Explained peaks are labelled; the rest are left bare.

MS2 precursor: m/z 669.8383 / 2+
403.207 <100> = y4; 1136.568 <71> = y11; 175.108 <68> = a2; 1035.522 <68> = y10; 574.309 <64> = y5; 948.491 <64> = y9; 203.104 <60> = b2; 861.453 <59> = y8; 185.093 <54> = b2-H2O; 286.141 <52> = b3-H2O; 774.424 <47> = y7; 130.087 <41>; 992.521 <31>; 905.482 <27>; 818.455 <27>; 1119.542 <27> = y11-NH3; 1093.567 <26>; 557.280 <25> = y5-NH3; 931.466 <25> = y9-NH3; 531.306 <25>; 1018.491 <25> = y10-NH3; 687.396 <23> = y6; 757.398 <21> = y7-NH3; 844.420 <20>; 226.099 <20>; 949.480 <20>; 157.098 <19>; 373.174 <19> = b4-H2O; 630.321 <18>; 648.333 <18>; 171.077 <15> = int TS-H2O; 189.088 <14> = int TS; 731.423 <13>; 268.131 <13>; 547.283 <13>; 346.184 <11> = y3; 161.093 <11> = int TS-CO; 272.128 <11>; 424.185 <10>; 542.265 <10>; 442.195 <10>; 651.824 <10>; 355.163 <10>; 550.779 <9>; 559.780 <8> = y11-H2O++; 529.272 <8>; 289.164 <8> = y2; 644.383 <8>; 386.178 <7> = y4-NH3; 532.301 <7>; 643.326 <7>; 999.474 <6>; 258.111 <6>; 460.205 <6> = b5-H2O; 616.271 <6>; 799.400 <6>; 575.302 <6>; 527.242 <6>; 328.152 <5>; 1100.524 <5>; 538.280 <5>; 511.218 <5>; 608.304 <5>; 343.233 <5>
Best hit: TTTSSSSIK(carb)GGRN
P(correct): 90%
Calculated monoisotopic mass: 1337.6535 Da; Precursor mass error: +6.4 ppm; Explained intensity: 66%; Cleavages seen: 10 of 12; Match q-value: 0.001; Protein's organism: Pogona vitticeps

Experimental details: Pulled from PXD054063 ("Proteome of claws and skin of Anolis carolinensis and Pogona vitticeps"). Organisms in this study: Anolis carolinensis and Pogona vitticeps. Sample conditions: material: back skin. The digesting enzyme was trypsin. Instrument = Orbitrap Exploris 480; fragmentation = HCD.